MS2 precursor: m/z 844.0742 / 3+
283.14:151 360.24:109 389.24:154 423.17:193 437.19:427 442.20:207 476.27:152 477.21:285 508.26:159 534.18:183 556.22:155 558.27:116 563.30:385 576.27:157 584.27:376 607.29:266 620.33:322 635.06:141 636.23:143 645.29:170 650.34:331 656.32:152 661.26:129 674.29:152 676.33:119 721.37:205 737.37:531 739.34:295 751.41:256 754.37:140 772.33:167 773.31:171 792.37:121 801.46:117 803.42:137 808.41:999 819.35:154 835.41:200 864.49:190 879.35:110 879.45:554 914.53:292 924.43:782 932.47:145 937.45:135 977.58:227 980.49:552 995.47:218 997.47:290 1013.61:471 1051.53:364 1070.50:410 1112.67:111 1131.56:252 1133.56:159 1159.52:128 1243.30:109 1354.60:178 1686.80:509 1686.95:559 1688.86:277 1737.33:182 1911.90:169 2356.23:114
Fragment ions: 477.21 y4 | 576.27 y5 +V | 739.34 y6 +Y | 924.43 y8 +GQ | 995.47 y9 +A | 1911.90 y18 | 803.42 b7 | 932.47 b8 +E | 1131.56 b10 +QA | 558.27 y5-H2O | 1133.56 y21-H2O 2+
Plausible peptides:
1. VFLQMPSEQAAGLYAGQYVHSSF (confidence 0.90)
Modifications: none
Chemical formula: C116H168N28O34S
Calculated monoisotopic mass: 2529.1998 Da
Share of listed intensity explained: 17%
Cleavages seen: 9 of 22
Protein: Collagen alpha-1(VIII) chain (COL8A1, P27658)
Location: 714-736
Taxon: Homo sapiens
Measured neutral mass: 2529.201 Da

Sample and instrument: Sample organism: Homo sapiens. Proteolysis was carried out with trypsin. The spectra were recorded on timsTOF Pro. The software merged each recognised isotope cluster into one peak at charge 1.